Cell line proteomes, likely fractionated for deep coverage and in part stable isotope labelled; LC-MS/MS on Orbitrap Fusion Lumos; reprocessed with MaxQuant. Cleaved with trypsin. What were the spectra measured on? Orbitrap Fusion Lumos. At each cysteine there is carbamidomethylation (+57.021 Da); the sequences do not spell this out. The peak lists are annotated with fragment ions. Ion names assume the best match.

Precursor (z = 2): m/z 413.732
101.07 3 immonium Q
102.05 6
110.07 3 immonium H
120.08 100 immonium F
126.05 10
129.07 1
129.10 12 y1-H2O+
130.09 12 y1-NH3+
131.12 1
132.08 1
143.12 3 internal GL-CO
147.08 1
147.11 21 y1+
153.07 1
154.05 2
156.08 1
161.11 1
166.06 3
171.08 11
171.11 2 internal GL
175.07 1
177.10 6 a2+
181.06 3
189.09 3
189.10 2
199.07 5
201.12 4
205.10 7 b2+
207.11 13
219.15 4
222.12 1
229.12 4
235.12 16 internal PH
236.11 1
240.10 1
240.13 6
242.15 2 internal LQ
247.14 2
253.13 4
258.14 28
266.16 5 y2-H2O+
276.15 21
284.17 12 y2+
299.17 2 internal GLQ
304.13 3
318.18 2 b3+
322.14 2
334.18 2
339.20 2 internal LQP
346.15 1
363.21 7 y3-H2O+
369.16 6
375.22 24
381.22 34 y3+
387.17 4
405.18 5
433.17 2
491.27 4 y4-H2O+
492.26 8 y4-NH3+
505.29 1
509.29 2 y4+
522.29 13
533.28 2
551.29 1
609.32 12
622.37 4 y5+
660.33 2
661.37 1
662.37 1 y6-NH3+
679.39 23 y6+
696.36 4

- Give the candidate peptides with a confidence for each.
    FGLQPHK [0.99]

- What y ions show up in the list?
  y1, y2, y3, y4, y5 and y6.

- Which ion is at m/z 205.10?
  mz=205.10; ion=b2+; description=the first 2 residues (FG), charge 1+

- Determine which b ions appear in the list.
  b2 and b3.

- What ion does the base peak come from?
  m/z 120.08 is identified as immonium F, representing the immonium ion of phenylalanine.